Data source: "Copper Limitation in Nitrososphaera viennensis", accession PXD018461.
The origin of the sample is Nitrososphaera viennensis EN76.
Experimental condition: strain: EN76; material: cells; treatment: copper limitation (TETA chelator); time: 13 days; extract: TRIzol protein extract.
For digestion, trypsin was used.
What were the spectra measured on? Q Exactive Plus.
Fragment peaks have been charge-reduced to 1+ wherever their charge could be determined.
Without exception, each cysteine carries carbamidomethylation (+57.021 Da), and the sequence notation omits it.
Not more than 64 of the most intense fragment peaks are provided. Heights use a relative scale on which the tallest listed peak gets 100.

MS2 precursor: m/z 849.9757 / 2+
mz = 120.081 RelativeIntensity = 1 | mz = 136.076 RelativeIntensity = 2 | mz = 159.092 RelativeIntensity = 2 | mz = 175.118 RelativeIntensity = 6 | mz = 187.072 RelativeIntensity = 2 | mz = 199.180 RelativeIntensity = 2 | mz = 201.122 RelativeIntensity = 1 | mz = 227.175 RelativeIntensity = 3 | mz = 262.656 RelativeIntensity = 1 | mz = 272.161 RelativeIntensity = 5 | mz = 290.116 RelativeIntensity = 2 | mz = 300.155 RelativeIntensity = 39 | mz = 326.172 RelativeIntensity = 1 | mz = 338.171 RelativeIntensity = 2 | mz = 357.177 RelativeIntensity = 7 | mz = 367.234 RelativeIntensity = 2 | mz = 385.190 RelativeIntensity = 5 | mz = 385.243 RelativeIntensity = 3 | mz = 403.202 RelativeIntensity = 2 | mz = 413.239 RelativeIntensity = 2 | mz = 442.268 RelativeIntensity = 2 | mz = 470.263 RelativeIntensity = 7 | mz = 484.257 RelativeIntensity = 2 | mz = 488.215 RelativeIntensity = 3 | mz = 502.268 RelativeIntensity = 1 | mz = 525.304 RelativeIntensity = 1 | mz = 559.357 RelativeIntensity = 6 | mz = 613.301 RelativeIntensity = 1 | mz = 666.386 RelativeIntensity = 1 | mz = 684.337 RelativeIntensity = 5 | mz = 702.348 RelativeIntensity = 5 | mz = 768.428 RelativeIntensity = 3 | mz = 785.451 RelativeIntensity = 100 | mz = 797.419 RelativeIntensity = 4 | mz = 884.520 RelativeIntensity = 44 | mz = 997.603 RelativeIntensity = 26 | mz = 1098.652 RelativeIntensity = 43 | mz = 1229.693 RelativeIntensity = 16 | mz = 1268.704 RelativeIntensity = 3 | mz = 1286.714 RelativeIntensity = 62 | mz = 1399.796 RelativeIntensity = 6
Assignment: ADIIGMTLVPEVTLAR
ID confidence: very strong
Elemental formula: C75H131N19O23S | Theoretical neutral mass: 1697.9386 Da | Precursor error: -1.0 ppm | Cleavages seen: 10 of 15 | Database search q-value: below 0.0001 | Protein: Purine nucleoside phosphorylase (NVIE_017220, A0A060HR46) | Residues: 181-196 | Species: Nitrososphaera viennensis | Measured neutral mass: 1697.937 Da | Order taken from the database: A1-D2, P10-E11, V12-A15
Peak annotations:
175.118 → y1
559.357 → y5
785.451 → y7
884.520 → y8
997.603 → y9
1098.652 → y10
1229.693 → y11
1286.714 → y12
1399.796 → y13
187.072 → b2
300.155 → b3
413.239 → b4
470.263 → b5
702.348 → b7
768.428 → y7-NH3
1268.704 → y12-H2O
684.337 → b7-H2O
797.419 → b8-H2O
272.161 → a3
385.243 → a4
442.268 → a5
199.180 → int II-CO
201.122 → int VT
227.175 → int II
290.116 → int GMT
326.172 → int VPE
403.202 → int IGMT